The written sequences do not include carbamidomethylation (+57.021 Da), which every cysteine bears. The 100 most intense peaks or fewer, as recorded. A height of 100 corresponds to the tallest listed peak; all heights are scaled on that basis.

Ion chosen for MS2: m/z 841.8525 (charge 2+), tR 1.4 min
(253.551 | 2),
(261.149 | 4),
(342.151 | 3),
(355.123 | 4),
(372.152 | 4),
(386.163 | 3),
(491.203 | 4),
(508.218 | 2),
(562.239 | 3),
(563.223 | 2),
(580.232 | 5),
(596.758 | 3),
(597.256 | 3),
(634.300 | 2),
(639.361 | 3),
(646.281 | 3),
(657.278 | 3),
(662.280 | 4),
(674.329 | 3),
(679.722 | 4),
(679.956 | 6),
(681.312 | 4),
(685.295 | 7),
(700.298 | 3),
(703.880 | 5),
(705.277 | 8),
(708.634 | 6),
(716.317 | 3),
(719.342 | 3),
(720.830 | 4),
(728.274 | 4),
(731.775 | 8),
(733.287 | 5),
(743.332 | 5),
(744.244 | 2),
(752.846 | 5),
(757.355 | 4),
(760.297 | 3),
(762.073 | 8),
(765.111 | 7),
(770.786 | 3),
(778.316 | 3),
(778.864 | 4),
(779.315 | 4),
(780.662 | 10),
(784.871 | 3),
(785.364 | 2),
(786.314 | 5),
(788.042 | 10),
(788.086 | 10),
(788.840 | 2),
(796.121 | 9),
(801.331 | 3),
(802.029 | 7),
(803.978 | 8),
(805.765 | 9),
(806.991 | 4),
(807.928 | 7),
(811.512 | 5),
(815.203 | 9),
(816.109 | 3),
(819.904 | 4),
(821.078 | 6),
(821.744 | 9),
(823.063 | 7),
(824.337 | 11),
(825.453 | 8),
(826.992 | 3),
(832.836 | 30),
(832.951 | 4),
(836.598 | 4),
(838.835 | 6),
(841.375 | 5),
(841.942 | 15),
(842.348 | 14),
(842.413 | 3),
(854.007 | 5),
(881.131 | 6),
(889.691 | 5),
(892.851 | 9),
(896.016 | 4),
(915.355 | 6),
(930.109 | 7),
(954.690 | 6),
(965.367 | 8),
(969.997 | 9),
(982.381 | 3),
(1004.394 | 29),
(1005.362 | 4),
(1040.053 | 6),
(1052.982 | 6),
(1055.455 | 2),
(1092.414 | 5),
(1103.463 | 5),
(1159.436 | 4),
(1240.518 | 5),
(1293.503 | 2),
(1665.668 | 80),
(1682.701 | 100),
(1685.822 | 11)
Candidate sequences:
- QGEGAHVECAHMDGGK | fairly high
Monoisotopic mass: 1681.6937 Da | Mass error: -1.9 ppm | Cleavages seen: 4 of 15 | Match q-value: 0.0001
Fragment assignments: {"355.123": "b4-NH3+", "372.152": "b4+", "562.239": "b6-H2O+", "563.223": "b6-NH3+", "580.232": "b11-NH3++", "731.775": "b14-NH3++", "760.297": "b15-NH3++", "1004.394": "y9+", "1103.463": "y10+", "1240.518": "y11+", "1682.701": "parent+"}

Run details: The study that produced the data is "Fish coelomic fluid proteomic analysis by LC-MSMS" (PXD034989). Digestion: trypsin. Data acquired on timsTOF Pro.